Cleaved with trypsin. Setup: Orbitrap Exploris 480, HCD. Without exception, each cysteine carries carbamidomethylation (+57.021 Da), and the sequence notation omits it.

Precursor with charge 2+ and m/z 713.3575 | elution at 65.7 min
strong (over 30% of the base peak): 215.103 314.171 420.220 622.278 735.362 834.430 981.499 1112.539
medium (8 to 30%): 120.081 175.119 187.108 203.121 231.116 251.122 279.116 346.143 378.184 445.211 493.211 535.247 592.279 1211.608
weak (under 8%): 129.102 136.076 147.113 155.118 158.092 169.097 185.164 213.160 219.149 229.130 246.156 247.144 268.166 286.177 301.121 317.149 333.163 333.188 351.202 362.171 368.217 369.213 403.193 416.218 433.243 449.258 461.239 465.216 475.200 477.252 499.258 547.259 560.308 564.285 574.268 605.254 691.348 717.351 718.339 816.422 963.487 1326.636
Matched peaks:
175.119	y1 +R
246.156	y2 +A
333.188	y3 +S
420.220	y4 +S
535.247	y5 +D
622.278	y6 +S
735.362	y7 +I
834.430	y8 +V
981.499	y9 +F
1112.539	y10 +M
1211.608	y11 +V
1326.636	y12 +D
215.103	b2 +VD
314.171	b3 +V
445.211	b4 +M
592.279	b5 +F
691.348	b6 +V
158.092	y1-NH3
229.130	y2-NH3
403.193	y4-NH3
605.254	y6-NH3
717.351	y7-H2O
718.339	y7-NH3
816.422	y8-H2O
963.487	y9-H2O
574.268	b5-H2O
187.108	a2
286.177	a3
564.285	a5
185.164	VI-CO internal
203.121	VM-CO internal
213.160	VI internal
219.149	FV-CO internal
231.116	VM internal
247.144	FV internal
251.122	MF-CO internal
279.116	MF internal
346.143	DVM internal
378.184	VMF internal
477.252	VMFV internal
493.211	DVMF internal
120.081	imm F
Peptide matches:
1) VDVMFVISDSSAR | 0.99
Modified residues: none
Formula: C61H100N16O21S
Calculated monoisotopic mass: 1424.6970 Da
Bond coverage: 12 of 12
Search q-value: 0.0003
Observed mass: 1424.700 Da